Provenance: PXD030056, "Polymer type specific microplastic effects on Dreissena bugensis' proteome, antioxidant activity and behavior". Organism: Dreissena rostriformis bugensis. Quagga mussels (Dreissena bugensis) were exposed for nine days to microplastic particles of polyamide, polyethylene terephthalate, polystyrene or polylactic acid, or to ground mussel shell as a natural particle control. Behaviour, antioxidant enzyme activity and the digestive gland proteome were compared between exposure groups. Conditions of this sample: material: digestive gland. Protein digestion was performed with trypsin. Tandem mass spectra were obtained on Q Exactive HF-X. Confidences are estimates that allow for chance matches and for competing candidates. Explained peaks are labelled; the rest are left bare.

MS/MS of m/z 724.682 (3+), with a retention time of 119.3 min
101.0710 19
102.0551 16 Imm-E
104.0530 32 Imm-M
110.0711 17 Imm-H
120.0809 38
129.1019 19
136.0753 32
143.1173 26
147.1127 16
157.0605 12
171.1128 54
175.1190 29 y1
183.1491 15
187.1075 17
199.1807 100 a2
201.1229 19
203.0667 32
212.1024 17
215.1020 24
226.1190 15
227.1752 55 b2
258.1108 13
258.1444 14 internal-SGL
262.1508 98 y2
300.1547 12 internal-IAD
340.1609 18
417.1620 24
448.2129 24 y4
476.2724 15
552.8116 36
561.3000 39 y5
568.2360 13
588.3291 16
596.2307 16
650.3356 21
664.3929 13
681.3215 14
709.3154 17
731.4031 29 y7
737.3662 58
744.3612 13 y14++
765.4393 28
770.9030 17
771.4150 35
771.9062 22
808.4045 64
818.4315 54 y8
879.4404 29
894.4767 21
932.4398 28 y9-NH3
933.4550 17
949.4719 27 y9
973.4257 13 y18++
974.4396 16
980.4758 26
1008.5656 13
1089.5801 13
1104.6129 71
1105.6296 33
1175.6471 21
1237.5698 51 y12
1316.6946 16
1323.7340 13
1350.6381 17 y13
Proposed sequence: ILEVDDHIGC[Carbamidomethyl]AMSGLIADSR (prob. 99%)
Mods: carbamidomethylation on C10; Calculated monoisotopic mass: 2171.0351 Da; Bond coverage: 11 of 19; Precursor neutral mass: 2171.024 Da; Residues the ladder does not order: E3-D6, G9-A11, G14-L15, A17-D18